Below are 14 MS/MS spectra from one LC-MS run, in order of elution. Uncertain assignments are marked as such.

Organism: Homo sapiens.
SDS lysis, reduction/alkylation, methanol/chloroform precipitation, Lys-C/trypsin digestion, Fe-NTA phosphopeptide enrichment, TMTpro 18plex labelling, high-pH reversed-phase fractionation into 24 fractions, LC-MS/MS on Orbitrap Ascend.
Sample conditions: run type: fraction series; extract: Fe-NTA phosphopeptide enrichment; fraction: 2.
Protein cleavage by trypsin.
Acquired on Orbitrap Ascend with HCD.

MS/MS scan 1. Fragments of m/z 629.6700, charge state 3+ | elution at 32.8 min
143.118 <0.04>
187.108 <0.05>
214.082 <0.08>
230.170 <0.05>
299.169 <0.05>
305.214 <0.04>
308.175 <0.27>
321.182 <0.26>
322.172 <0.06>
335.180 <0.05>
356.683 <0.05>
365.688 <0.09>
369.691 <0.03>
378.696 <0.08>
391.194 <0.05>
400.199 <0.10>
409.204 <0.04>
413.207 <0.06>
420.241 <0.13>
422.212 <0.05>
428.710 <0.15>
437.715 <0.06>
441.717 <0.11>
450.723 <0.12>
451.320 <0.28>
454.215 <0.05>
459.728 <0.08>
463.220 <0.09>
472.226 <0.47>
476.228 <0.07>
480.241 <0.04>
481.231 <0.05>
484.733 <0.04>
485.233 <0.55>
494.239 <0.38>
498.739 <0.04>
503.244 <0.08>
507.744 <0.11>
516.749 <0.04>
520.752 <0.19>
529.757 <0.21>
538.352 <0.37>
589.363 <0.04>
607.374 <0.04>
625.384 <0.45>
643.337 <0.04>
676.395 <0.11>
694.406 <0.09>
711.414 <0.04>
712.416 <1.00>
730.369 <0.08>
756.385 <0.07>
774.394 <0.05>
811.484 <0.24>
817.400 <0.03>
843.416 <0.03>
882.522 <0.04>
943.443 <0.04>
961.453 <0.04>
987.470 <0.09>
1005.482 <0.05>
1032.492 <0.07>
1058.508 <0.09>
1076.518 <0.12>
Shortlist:
1) (tmtpro)-DTS(-h2o)PSSGSAVSSSK(tmtpro) (prob. 35%)
2) (tmtpro)-DTSPS(-h2o)SGSAVSSSK(tmtpro) (prob. 30%)
3) (tmtpro)-DT(-h2o)SPSSGSAVSSSK(tmtpro) (prob. 20%)
Organism: Homo sapiens
Ions assigned, assuming the first: y1 at 451.320, y2 at 538.352, y3 at 625.384, y4 at 712.416, y5 at 811.484, y6 at 882.522, b1 at 420.241, b5 at 774.394, b8 at 1005.482, b9 at 1076.518, y3-H2O at 607.374, y4-H2O at 694.406, b5-H2O at 756.385, b6-H2O at 843.416, b8-H2O at 987.470, b9-H2O at 1058.508, cleaved tag at 305.214

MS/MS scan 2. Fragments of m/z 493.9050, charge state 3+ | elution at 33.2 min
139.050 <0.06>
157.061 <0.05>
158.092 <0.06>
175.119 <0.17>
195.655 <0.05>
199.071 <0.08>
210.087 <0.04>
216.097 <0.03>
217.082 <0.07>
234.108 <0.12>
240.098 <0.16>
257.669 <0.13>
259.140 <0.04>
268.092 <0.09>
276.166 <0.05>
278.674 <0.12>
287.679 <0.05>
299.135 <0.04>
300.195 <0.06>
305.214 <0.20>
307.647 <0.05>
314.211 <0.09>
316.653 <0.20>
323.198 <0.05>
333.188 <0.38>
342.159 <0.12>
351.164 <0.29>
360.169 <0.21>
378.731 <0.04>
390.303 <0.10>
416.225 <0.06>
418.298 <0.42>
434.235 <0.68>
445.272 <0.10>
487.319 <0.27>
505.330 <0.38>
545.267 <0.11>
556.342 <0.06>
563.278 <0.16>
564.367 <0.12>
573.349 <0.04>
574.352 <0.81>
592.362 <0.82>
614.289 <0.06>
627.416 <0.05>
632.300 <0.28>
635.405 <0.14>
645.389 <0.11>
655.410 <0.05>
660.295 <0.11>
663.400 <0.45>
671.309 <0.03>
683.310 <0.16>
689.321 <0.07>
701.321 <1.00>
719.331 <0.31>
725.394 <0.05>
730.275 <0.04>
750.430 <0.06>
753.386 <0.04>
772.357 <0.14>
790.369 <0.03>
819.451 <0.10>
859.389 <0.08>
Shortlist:
1) (tmtpro)-LSSASS(ph)ETGTR (prob. 99%)
Mods: a TMTpro tag on the N-terminus and phosphorylation on S6; Precursor mass error: -0.5 ppm; Cleavages seen: 10 of 10; Organism: Homo sapiens
Ions assigned: y1 at 175.119, y2 at 276.166, y3 at 333.188, y4 at 434.235, y5 at 563.278, y6 at 730.275, b1 at 418.298, b2 at 505.330, b3 at 592.362, b4 at 663.400, b5 at 750.430, y1-NH3 at 158.092, y2-NH3 at 259.140, y4-H2O at 416.225, y5-H2O at 545.267, y6-H3PO4 at 632.300, y6-H3PO4 2+ at 316.653, y7-H3PO4 at 719.331, y7-H3PO4 2+ at 360.169, y8-H3PO4 at 790.369, b2-H2O at 487.319, b3-H2O at 574.352, b4-H2O at 645.389, b6-H3PO4 at 819.451, a1 at 390.303, a3 at 564.367, a4 at 635.405, cleaved tag at 305.214

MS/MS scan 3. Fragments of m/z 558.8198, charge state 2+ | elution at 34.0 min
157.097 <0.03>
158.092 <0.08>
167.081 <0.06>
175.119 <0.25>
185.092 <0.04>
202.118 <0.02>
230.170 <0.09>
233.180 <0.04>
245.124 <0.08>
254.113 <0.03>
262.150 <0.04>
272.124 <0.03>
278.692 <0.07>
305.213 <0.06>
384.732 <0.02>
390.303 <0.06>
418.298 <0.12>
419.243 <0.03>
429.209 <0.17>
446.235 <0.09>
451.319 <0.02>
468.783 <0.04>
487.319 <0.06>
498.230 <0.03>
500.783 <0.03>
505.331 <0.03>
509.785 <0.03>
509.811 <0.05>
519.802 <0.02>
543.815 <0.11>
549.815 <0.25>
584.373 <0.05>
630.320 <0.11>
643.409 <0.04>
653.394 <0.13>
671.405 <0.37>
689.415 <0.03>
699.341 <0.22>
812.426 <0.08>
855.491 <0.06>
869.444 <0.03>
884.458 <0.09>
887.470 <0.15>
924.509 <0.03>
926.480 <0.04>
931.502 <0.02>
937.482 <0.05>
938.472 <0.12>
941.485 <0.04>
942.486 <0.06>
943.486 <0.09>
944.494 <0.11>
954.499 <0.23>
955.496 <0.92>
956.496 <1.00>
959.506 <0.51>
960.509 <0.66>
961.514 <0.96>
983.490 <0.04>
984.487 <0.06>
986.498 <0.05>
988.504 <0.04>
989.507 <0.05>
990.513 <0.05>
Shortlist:
1) (tmtpro)-LS(-h2o)PSPSSR (prob. 45%)
2) (tmtpro)-LSPS(-h2o)PSSR (prob. 40%)
Ions assigned, assuming the first: y1 at 175.119, y2 at 262.150, y4 at 446.235, y6 at 630.320, y7 at 699.341, b1 at 418.298, b2 at 487.319, b3 at 584.373, b4 at 671.405, b6 at 855.491, y1-NH3 at 158.092, y2-NH3 at 245.124, y4-NH3 at 429.209, b4-H2O at 653.394, b7-H2O at 924.509, a1 at 390.303, a4 at 643.409, prec-H2O 2+ at 549.815, internal-S(-h2o)PS at 254.113, internal-SPS at 272.124, cleaved tag at 305.213

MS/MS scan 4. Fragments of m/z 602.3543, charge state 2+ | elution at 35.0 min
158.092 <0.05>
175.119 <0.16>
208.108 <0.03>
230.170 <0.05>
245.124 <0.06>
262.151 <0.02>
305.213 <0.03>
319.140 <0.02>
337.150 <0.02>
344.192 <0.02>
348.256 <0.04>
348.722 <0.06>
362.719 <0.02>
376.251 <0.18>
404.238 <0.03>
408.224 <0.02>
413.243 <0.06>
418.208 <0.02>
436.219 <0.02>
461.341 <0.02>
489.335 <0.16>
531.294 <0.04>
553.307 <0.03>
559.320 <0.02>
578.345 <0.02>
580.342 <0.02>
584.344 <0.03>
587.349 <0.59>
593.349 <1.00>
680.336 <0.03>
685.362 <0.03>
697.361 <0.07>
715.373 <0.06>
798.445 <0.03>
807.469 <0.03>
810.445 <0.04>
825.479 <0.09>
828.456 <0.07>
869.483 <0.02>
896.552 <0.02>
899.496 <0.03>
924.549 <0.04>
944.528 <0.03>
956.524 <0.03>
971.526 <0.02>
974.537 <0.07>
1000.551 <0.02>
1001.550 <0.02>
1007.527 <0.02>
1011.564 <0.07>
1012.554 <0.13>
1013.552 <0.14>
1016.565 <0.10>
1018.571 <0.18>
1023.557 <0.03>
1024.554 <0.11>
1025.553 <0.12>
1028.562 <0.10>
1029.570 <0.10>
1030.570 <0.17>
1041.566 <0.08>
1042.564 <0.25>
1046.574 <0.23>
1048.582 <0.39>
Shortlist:
1) (tmtpro)-AISS(-h2o)PTVSR (prob. 45%)
2) (tmtpro)-AIS(-h2o)SPTVSR (prob. 45%)
Organism: Homo sapiens
Ions assigned, assuming the first: y1 at 175.119, y2 at 262.151, y5 at 559.320, y7 at 715.373, y8 at 828.456, b1 at 376.251, b2 at 489.335, y1-NH3 at 158.092, y2-NH3 at 245.124, y3-NH3 at 344.192, y7-H2O at 697.361, y8-H2O at 810.445, b6-H2O at 825.479, b7-H2O at 924.549, a1 at 348.256, a2 at 461.341, prec-H2O 2+ at 593.349, cleaved tag at 305.213

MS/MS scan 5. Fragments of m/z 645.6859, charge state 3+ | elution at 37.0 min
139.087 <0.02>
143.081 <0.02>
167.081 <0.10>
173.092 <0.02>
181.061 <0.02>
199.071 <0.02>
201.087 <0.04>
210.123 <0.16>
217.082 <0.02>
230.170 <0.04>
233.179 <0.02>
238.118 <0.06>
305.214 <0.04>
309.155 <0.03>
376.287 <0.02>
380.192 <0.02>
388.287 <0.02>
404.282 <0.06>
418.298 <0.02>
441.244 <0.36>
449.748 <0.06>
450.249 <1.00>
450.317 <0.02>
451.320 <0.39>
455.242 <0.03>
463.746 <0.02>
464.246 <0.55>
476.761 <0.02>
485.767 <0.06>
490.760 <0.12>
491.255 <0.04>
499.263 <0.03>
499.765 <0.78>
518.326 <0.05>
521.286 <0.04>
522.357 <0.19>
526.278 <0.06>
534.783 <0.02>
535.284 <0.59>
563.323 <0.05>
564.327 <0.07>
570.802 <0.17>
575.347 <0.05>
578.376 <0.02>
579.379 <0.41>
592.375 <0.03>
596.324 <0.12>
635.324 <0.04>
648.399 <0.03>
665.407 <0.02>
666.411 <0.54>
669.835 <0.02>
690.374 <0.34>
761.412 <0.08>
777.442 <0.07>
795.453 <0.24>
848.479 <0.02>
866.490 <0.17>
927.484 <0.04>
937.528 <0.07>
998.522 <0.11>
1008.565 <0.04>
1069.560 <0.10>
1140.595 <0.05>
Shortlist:
1) (tmtpro)-VNGDAS(-h2o)PAAAESGAK(tmtpro) (prob. 85%)
Mods: a TMTpro tag on the N-terminus, dehydration on S6 and a TMTpro tag on K15; Precursor mass error: +0.2 ppm; Cleavages seen: 13 of 14; Organism: Homo sapiens
Ions assigned: y1 at 451.320, y2 at 522.357, y3 at 579.379, y4 at 666.411, y5 at 795.453, y6 at 866.490, y7 at 937.528, y8 at 1008.565, b1 at 404.282, b2 at 518.326, b3 at 575.347, b4 at 690.374, b5 at 761.412, b7 at 927.484, b8 at 998.522, b9 at 1069.560, b10 at 1140.595, y4-H2O at 648.399, y5-H2O at 777.442, y6-H2O at 848.479, a1 at 376.287, internal-AS(-h2o)P at 238.118, internal-AS(-h2o)PA at 309.155, cleaved tag at 305.214

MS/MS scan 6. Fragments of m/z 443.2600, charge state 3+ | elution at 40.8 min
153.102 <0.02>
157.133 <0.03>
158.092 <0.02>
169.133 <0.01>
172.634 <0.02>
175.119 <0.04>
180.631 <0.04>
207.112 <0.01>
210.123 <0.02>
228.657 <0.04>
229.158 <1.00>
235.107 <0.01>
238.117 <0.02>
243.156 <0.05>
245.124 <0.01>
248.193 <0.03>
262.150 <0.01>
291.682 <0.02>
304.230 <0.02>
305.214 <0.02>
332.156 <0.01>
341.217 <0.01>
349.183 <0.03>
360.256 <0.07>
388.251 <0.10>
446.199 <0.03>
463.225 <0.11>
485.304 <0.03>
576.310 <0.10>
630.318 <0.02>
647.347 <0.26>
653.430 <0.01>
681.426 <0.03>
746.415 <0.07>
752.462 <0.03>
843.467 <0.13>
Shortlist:
1) (tmtpro)-T(-h2o)PPVALNSSR (prob. 90%)
Mods: a TMTpro tag on the N-terminus and dehydration on T1; Precursor mass error: +0.1 ppm; Cleavages seen: 9 of 9; Organism: Homo sapiens
Ions assigned: y1 at 175.119, y2 at 262.150, y3 at 349.183, y4 at 463.225, y5 at 576.310, y6 at 647.347, y7 at 746.415, y8 at 843.467, b1 at 388.251, b2 at 485.304, b4 at 681.426, b5 at 752.462, y1-NH3 at 158.092, y2-NH3 at 245.124, y3-NH3 at 332.156, y4-NH3 at 446.199, y6-NH3 at 630.318, a1 at 360.256, a4 at 653.430, cleaved tag at 305.214

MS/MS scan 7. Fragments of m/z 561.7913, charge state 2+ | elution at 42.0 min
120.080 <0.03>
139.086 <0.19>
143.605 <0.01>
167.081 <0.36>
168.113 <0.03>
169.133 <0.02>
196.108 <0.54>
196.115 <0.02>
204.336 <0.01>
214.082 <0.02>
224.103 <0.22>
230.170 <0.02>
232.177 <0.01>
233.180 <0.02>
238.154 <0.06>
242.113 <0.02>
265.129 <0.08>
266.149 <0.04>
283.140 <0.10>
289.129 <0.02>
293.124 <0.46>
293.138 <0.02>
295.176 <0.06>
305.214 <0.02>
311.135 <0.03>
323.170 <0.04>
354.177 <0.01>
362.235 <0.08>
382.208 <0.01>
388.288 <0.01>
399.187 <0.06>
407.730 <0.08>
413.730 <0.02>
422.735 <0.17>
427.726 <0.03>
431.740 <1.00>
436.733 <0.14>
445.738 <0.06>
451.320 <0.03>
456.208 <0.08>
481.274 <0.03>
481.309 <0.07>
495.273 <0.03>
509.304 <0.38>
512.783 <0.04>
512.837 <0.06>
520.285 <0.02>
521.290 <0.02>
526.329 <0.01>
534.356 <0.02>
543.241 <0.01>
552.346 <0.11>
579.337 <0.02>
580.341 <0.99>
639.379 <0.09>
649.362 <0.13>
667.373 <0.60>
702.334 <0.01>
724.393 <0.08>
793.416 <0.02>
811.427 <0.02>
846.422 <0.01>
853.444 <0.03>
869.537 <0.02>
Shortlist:
1) (tmtpro)-GFASGS(-h2o)PVD (prob. 65%)
Ions assigned: y4 at 399.187, y5 at 456.208, y6 at 543.241, b1 at 362.235, b2 at 509.304, b3 at 580.341, b4 at 667.373, b5 at 724.393, b6 at 793.416, b4-H2O at 649.362, a2 at 481.309, a3 at 552.346, a4 at 639.379, internal-SGS(-h2o) at 214.082, internal-GS(-h2o)P at 224.103, internal-S(-h2o)PV at 266.149, internal-SGS(-h2o)P at 311.135, internal-GS(-h2o)PV at 323.170, immonium F at 120.080, cleaved tag at 305.214

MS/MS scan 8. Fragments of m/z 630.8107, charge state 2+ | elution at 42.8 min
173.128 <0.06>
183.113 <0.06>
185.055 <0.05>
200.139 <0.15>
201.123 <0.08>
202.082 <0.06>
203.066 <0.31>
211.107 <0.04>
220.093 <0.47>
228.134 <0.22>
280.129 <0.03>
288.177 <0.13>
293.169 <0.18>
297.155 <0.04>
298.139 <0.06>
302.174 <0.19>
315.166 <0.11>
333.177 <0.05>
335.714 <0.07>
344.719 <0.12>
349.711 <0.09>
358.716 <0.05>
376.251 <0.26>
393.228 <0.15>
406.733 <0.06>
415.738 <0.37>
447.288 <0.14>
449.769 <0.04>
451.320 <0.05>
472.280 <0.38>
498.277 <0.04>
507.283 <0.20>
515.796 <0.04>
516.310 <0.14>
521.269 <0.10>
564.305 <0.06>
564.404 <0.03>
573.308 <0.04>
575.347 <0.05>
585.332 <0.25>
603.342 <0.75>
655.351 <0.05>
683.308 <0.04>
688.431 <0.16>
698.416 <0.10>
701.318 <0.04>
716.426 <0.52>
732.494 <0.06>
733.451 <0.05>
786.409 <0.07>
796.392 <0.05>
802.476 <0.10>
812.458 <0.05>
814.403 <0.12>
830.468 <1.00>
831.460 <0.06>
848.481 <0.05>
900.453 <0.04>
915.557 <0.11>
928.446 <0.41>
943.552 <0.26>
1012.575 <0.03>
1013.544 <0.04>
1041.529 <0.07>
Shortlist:
1) (tmtpro)-AAS(ph)SLNLSN (prob. 98%)
Mods: a TMTpro tag on the N-terminus and phosphorylation on S3; Precursor mass error: -1.2 ppm; Cleavages seen: 6 of 8; Organism: Homo sapiens
Ions assigned: y2 at 220.093, y3 at 333.177, b1 at 376.251, b2 at 447.288, b4 at 701.318, b5 at 814.403, b6 at 928.446, b7 at 1041.529, y2-H2O at 202.082, y2-NH3 at 203.066, y3-H2O at 315.166, b3-H3PO4 at 516.310, b4-H3PO4 at 603.342, b4-H2O at 683.308, b5-H3PO4 at 716.426, b5-H2O at 796.392, b6-H3PO4 at 830.468, b7-H3PO4 at 943.552, a5 at 786.409, a6 at 900.453, internal-SL-CO at 173.128, internal-SL-H2O at 183.113, internal-LN-CO at 200.139, internal-SL at 201.123, internal-LN at 228.134

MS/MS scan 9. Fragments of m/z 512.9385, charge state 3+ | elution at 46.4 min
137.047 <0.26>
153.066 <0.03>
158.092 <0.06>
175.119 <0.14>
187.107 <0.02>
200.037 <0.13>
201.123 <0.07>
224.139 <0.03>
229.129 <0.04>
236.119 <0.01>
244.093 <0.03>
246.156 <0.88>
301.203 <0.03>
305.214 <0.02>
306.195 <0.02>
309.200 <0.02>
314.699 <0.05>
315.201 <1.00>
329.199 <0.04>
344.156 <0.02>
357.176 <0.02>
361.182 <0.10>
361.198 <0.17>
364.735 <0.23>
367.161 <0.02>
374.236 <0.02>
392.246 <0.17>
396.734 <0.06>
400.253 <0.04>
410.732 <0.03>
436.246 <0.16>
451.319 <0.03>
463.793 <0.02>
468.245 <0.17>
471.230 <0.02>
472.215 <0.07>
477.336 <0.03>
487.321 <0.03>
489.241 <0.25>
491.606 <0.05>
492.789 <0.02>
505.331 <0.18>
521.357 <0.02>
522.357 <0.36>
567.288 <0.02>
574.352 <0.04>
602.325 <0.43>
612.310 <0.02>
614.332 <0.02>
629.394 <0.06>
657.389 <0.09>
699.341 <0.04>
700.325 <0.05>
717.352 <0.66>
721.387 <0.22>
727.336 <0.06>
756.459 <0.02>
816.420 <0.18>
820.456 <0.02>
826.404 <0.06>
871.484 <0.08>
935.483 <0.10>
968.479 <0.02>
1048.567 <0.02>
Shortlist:
1) (tmtpro)-SLS(-h2o)M(ox)VDLQDAR (prob. 90%)
Mods: a TMTpro tag on the N-terminus, dehydration on S3 and oxidation on M4; Precursor mass error: -0.1 ppm; Cleavages seen: 10 of 10; Organism: Homo sapiens
Ions assigned: y1 at 175.119, y2 at 246.156, y3 at 361.182, y4 at 489.241, y5 at 602.325, y6 at 717.352, y7 at 816.420, b1 at 392.246, b2 at 505.331, b3 at 574.352, b4 at 721.387, b5 at 820.456, b6 at 935.483, b7 at 1048.567, y1-NH3 at 158.092, y2-NH3 at 229.129, y3-NH3 at 344.156, y4-H2O at 471.230, y4-NH3 at 472.215, y4-H2O 2+ at 236.119, y6-H2O at 699.341, y6-NH3 at 700.325, y9-CH4SO at 968.479, b2-H2O at 487.321, b4-CH4SO at 657.389, b5-CH4SO at 756.459, b6-CH4SO at 871.484, a2 at 477.336, prec-CH4SO 3+ at 491.606, internal-QD at 244.093, internal-DLQ at 357.176, cleaved tag at 305.214

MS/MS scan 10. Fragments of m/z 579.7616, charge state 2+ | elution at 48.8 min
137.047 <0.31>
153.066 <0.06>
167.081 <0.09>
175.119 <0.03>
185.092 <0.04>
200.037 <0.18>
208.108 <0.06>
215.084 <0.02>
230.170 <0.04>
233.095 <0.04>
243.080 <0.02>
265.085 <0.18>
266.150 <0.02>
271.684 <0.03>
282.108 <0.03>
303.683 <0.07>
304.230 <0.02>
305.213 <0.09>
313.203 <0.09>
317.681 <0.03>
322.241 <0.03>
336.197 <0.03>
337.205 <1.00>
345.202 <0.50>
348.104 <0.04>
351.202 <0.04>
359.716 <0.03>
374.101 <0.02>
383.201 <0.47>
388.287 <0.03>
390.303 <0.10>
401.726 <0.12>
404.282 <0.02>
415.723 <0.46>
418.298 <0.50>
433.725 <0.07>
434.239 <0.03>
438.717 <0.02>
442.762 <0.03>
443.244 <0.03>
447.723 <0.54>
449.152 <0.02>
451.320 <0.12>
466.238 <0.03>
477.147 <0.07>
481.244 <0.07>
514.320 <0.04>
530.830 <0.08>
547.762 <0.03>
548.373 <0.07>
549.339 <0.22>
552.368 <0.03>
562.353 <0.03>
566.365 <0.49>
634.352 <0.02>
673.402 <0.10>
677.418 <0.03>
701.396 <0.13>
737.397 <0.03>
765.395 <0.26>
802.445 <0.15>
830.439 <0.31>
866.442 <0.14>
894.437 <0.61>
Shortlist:
1) (tmtpro)-LMS(-h2o)M(ox)EMD (prob. 45%)
2) (tmtpro)-LM(ox)S(-h2o)MEMD (prob. 40%)
Organism: Homo sapiens
Ions assigned, assuming the first: y2 at 265.085, b1 at 418.298, b2 at 549.339, b4 at 765.395, b5 at 894.437, b4-CH4SO at 701.396, b5-CH4SO at 830.439, a1 at 390.303, a4 at 737.397, a5 at 866.442, prec-CH4SO 2+ at 547.762, internal-MS(-h2o)M(ox) at 348.104, internal-MS(-h2o)M(ox)E at 477.147, cleaved tag at 305.213

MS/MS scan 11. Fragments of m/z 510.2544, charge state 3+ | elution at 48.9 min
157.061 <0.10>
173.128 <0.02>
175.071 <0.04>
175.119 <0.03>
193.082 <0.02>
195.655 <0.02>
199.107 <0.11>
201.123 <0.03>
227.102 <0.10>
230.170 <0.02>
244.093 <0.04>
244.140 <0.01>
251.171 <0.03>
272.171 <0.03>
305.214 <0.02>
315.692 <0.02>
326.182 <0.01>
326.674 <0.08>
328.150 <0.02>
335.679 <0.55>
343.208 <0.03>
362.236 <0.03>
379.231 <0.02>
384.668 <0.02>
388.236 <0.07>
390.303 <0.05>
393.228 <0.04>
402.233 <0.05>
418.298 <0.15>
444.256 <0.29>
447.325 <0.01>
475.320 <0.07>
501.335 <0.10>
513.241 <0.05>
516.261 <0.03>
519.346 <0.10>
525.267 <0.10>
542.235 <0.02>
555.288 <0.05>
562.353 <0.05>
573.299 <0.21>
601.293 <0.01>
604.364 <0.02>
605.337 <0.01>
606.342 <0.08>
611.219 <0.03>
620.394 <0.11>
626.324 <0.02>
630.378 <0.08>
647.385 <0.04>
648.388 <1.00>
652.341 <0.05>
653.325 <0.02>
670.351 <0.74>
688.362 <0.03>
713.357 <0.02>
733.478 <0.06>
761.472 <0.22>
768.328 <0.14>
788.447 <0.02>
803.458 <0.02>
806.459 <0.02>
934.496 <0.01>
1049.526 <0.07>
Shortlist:
1) (tmtpro)-GLSAS(-h2o)TMDLSSSS (prob. 25%)
2) (tmtpro)-GLSAST(-h2o)MDLSSSS (prob. 15%)
Ions assigned, assuming the first: y2 at 193.082, b1 at 362.236, b2 at 475.320, b3 at 562.353, b6 at 803.458, b7 at 934.496, b8 at 1049.526, y2-H2O at 175.071, a2 at 447.325, cleaved tag at 305.214

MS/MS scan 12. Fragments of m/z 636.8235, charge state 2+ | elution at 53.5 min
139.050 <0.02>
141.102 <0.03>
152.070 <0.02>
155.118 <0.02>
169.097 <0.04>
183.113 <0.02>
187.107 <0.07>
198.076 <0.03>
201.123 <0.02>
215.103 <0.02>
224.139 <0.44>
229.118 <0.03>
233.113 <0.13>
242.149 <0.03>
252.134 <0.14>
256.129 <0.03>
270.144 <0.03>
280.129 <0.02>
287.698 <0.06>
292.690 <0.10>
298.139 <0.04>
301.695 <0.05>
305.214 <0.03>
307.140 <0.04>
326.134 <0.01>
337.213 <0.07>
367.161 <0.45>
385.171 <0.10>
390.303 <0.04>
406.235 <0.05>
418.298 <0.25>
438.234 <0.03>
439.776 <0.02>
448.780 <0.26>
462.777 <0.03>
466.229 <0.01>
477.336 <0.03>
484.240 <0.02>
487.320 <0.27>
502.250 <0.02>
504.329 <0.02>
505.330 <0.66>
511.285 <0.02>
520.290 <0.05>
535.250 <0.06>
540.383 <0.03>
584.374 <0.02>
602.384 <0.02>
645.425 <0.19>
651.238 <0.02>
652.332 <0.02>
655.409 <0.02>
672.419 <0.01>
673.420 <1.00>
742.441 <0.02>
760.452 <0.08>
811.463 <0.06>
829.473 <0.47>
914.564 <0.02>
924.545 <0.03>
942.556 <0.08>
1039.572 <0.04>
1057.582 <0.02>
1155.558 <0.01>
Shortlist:
1) (tmtpro)-LSPASS(ph)LDV (prob. 98%)
Mods: a TMTpro tag on the N-terminus and phosphorylation on S6; Precursor mass error: -0.8 ppm; Cleavages seen: 7 of 8; Organism: Homo sapiens
Ions assigned: y2 at 233.113, b1 at 418.298, b2 at 505.330, b3 at 602.384, b4 at 673.420, b5 at 760.452, b8 at 1155.558, y2-H2O at 215.103, y5-H3PO4 at 502.250, b2-H2O at 487.320, b3-H2O at 584.374, b4-H2O at 655.409, b5-H2O at 742.441, b6-H3PO4 at 829.473, b7-H3PO4 at 942.556, b8-H3PO4 at 1057.582, a1 at 390.303, a2 at 477.336, a4 at 645.425, internal-PA-CO at 141.102, internal-PA at 169.097, internal-LD-CO at 201.123, internal-LD at 229.118, internal-SPA at 256.129, internal-PASS(ph)LD at 651.238, cleaved tag at 305.214

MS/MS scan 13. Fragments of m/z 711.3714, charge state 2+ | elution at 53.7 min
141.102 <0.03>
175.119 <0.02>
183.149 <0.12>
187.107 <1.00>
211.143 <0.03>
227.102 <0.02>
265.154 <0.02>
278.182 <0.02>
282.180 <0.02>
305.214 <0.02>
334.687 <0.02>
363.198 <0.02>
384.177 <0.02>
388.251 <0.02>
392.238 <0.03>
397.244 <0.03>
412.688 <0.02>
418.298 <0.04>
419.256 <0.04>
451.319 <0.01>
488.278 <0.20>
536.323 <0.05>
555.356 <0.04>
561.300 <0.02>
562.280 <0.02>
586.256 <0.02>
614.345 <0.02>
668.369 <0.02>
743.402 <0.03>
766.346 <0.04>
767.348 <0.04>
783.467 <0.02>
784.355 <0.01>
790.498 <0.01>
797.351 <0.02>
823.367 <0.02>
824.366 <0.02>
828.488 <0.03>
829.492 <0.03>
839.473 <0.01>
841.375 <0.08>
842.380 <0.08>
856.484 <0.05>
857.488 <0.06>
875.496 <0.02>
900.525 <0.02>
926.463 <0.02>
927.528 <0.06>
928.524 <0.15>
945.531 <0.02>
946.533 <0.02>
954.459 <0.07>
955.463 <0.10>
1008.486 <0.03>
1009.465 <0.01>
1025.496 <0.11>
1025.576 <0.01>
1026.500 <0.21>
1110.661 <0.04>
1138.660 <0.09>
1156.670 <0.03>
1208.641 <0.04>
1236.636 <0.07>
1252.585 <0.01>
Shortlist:
1) (tmtpro)-NS(ph)PTGLAPLPA (prob. 99%)
Mods: a TMTpro tag on the N-terminus and phosphorylation on S2; Precursor mass error: -0.4 ppm; Cleavages seen: 7 of 10; Organism: Homo sapiens
Ions assigned: y2 at 187.107, y4 at 397.244, b1 at 419.256, b2 at 586.256, b4 at 784.355, b5 at 841.375, b6 at 954.459, b7 at 1025.496, y3-H2O at 282.180, b2-H3PO4 at 488.278, b4-H2O at 766.346, b5-H3PO4 at 743.402, b5-H2O at 823.367, b6-H3PO4 at 856.484, b7-H3PO4 at 927.528, a6 at 926.463, internal-PL-CO at 183.149, internal-PL at 211.143, cleaved tag at 305.214, b4-H2O iso1 at 767.348, b5 iso1 at 842.380

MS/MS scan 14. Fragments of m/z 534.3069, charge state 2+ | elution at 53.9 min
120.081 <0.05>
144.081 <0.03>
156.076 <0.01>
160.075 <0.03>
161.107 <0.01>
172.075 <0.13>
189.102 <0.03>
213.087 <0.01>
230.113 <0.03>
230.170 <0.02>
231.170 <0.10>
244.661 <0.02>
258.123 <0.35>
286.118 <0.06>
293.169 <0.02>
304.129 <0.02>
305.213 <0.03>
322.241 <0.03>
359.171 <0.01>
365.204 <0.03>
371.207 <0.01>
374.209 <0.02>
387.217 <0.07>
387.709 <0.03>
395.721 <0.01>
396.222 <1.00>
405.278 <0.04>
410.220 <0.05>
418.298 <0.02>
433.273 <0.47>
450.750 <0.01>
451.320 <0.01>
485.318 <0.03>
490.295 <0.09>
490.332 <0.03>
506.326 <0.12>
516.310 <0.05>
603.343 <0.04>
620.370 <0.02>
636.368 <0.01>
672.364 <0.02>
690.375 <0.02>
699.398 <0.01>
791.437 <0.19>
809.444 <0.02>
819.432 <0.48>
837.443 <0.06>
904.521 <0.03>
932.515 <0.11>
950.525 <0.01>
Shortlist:
1) (tmtpro)-QT(-h2o)SSFLV (prob. 40%)
2) (tmtpro)-QTS(-h2o)SFLV (prob. 25%)
3) (tmtpro)-QTSS(-h2o)FLV (prob. 25%)
Organism: Homo sapiens
Ions assigned, assuming the first: y2 at 231.170, b1 at 433.273, b2 at 516.310, b3 at 603.343, b4 at 690.375, b5 at 837.443, b6 at 950.525, b4-H2O at 672.364, b5-H2O at 819.432, b6-H2O at 932.515, a1 at 405.278, a5 at 809.444, immonium F at 120.081, cleaved tag at 305.213